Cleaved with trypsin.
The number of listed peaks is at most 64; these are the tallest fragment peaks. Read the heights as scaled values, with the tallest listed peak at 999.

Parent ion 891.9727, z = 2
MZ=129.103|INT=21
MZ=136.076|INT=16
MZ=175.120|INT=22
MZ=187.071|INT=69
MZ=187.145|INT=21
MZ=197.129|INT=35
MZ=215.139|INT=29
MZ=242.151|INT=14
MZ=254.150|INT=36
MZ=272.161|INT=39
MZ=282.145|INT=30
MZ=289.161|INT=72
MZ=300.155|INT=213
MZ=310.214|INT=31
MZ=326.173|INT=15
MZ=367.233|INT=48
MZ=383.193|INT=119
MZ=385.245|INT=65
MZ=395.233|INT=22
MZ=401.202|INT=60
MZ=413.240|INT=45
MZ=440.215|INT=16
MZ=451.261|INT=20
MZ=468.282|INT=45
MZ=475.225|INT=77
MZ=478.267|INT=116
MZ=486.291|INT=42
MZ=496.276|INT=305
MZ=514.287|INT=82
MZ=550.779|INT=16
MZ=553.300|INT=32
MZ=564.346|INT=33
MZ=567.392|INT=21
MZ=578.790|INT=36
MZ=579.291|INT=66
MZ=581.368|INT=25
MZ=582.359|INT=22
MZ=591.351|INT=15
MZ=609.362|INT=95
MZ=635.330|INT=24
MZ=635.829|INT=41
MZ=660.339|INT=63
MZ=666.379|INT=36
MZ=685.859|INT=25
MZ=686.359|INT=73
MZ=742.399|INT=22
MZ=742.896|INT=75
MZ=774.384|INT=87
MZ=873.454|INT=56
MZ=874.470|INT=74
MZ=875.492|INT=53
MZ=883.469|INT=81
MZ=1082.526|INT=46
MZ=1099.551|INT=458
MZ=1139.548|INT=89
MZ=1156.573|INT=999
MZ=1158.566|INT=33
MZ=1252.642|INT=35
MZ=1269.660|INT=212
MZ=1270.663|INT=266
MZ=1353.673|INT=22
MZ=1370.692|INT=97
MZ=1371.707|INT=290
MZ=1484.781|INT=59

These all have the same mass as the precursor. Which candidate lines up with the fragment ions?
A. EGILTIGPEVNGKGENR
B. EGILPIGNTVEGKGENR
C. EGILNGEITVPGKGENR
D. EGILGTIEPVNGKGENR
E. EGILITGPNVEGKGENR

Final answer: A, EGILTIGPEVNGKGENR. Matched ions (b and y): 18 for A, 10 for B, 10 for C, 13 for D and 13 for E.

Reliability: 99%
Interpreted peaks: 1156.573 y11; 1099.551 y10; 496.276 b5-H2O; 1270.663 y12 iso1; 300.155 b3; 1269.660 y12; 383.193 int GPEV; 1370.692 y13; 609.362 b6-H2O; 1139.548 y11-NH3; 774.384 y7; 514.287 b5; 475.225 y4; 289.161 y2; 187.071 b2; 385.245 a4; 660.339 y6; 873.454 y8; 1082.526 y10-NH3; 413.240 b4; 486.291 a5; 272.161 a3; 578.790 y11^2+; 666.379 b7-H2O; 1252.642 y12-NH3; 197.129 int LT-H2O; 282.145 b3-H2O; 215.139 int LT; 685.859 y13^2+; 635.330 y12^2+; 1353.673 y13-NH3; 395.233 b4-H2O; 742.399 y14^2+; 175.120 y1; 187.145 int LT-CO; 440.215 int PEVN; 326.173 int PEV